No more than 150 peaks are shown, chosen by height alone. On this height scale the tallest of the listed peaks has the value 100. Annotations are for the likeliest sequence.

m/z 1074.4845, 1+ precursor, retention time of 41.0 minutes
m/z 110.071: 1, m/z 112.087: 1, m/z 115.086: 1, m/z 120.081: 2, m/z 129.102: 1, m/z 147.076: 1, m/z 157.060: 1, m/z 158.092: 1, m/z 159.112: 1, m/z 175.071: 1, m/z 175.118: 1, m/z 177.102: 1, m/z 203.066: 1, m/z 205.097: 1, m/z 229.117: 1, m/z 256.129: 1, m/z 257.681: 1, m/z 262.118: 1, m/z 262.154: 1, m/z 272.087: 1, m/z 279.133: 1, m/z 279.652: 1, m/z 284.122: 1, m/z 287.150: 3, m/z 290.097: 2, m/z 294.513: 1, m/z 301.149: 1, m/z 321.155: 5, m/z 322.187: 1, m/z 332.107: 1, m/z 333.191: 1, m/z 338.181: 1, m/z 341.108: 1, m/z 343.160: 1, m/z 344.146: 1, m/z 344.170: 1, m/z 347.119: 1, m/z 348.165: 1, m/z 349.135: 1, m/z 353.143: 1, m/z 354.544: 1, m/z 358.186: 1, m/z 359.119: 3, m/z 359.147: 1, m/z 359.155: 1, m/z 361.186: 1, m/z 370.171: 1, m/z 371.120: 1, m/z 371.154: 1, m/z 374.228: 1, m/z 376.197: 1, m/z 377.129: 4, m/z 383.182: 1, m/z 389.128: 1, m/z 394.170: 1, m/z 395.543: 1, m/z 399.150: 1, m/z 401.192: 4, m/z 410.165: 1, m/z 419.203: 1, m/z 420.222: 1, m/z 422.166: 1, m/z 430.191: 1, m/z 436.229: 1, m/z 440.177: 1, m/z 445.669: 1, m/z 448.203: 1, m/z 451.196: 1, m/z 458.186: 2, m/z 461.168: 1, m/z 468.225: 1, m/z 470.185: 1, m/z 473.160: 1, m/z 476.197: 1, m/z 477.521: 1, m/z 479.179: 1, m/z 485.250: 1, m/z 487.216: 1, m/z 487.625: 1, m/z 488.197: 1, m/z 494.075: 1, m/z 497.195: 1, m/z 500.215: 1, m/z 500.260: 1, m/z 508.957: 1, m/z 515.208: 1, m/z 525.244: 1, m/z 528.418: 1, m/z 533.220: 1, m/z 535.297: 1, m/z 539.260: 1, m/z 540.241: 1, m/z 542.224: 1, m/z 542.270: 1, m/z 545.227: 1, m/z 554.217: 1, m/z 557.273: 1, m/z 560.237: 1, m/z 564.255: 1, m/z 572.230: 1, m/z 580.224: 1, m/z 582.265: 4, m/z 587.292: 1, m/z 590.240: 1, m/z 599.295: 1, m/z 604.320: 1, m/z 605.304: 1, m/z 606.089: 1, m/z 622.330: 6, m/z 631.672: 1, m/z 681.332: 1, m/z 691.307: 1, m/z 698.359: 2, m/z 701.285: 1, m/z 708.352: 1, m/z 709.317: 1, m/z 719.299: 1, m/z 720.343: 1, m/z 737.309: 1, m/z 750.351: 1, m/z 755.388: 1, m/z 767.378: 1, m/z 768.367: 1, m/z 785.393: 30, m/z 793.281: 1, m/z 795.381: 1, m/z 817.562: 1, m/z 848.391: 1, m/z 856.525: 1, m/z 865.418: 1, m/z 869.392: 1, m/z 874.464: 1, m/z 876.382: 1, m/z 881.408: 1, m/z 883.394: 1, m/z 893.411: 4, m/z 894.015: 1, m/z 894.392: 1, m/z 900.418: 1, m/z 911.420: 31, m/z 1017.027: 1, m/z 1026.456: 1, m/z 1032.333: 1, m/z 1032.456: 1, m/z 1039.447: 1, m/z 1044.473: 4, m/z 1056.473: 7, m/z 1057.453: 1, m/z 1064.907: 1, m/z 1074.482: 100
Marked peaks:
precursor 1074.48
y7 785.39
precursor-H2O 1056.47
y5-NH3 582.27
b4 377.13
b9 893.41
immonium F 120.08
b3 290.10
b5-H2O 458.19
y6 698.36
precursor-NH3 1057.45
y7-H2O 767.38
a9 865.42
y5 599.30
y8 900.42
y6-NH3 681.33
y8-NH3 883.39
int. GGF 262.12
y7-NH3 768.37
b7-H2O 572.23
b2 175.07
a5 448.20
int. GF 205.10
b5 476.20
y4 542.27
b7 590.24
y2 338.18
int. SD 203.07
b8 737.31
b9-NH3 876.38
b8-H2O 719.30
b6-H2O 515.21
int. GF-CO 177.10
a4 349.14
a8 709.32
int. SVGG 301.15
y3 485.25
immonium R-NH3 112.09
b6 533.22
int. DSVG 359.16
int. VGGF 361.19
a2 147.08
Suggested sequence: SSDSVGGFRY
Assignment confidence: 99%
Monoisotopic mass: 1073.4778 Da
Precursor error: -0.5 ppm
Matched intensity: 65%
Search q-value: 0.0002
Organism: Homo sapiens
Order not shown by the fragments: none

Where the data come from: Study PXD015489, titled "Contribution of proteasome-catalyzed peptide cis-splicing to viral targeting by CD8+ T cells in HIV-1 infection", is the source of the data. Organism(s): Homo sapiens. Conditions of this sample: strain: C8166; material: T cell line cells; treatment: uninfected; extract: HLA class I-bound peptides (W6/32 immunoprecipitation). These are peptides measured without any protease digest. The spectra were recorded on Orbitrap Fusion Lumos.